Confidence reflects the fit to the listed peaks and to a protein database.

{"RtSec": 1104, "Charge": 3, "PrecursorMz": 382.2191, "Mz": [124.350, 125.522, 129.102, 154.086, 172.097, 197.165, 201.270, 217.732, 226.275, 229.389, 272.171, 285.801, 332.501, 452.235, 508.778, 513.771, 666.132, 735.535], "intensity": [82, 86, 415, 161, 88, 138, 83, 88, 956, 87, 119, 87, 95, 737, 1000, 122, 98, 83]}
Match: KLSGTTERPR
Confidence: highly likely
Runners-up: n/a
Calculated mass: 1143.6360 Da
Mass error: -0.5 ppm
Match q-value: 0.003
Protein: Large ribosomal subunit protein uL18c (CHLRE_01g052100v5, A8HNJ8)
Taxon: Chlamydomonas reinhardtii
Neutral mass: 1143.635 Da
Stretches of unproven order: S3-R8, P9-R10
What each peak is: 272.171 is y2, 452.235 is y8^2, 508.778 is y9^2

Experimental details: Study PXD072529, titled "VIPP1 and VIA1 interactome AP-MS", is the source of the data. The study's record names Synechocystis sp. PCC 6803 and Chlamydomonas reinhardtii. Sample conditions: extract: co-immunoprecipitation eluate, in-gel trypsin digest. The proteins underwent trypsin digestion. Fragmentation mode: HCD.